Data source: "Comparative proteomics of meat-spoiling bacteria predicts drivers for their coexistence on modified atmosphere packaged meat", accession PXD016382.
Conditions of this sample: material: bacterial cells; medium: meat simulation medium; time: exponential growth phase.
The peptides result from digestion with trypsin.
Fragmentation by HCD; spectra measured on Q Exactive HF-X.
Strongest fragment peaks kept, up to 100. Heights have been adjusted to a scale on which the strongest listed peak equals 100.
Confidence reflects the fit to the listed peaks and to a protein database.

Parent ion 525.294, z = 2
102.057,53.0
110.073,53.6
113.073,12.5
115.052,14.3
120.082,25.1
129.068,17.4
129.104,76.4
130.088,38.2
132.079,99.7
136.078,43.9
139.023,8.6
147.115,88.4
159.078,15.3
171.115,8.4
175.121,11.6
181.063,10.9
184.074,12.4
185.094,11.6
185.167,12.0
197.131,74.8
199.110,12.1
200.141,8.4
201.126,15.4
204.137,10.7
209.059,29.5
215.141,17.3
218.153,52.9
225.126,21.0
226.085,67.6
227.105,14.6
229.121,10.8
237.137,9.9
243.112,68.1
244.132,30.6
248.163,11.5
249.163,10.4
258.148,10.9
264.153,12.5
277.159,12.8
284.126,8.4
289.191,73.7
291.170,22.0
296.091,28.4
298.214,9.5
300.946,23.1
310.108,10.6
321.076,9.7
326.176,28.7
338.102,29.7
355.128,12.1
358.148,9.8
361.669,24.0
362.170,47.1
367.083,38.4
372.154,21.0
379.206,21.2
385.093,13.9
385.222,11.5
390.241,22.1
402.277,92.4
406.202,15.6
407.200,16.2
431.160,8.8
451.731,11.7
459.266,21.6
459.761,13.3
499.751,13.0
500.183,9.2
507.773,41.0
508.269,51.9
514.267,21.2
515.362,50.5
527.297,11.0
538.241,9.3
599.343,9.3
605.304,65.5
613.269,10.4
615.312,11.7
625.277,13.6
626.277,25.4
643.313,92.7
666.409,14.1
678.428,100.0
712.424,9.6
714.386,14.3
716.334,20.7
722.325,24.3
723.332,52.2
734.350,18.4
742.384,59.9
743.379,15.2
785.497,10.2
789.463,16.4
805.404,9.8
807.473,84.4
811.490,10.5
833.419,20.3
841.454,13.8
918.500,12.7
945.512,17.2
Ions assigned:
102.057 Imm-E
129.104 y1-H2O
130.088 y1-NH3
136.078 Imm-Y
147.115 y1
200.141 y2-H2O
201.126 y2-NH3
218.153 y2
226.085 b2-NH3
243.112 b2
289.191 y3
298.214 int. ILA
355.128 b3-NH3
372.154 b3
390.241 int. YIL
402.277 y4
406.202 int. EYI
459.266 y8-H2O^2
459.761 y8-NH3^2
515.362 y5
678.428 y6
743.379 b6-H2O
789.463 y7-H2O
807.473 y7
918.500 y8-NH3
Shortlist:
- NQEYILAAK (prob. 0.99)
Elemental formula: C47H76N12O15; Calculated monoisotopic mass: 1048.5553 Da; Bond coverage: 7 of 8; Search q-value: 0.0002; Organism: Carnobacterium maltaromaticum; Observed mass: 1048.573 Da; Residues the ladder does not order: N1-Q2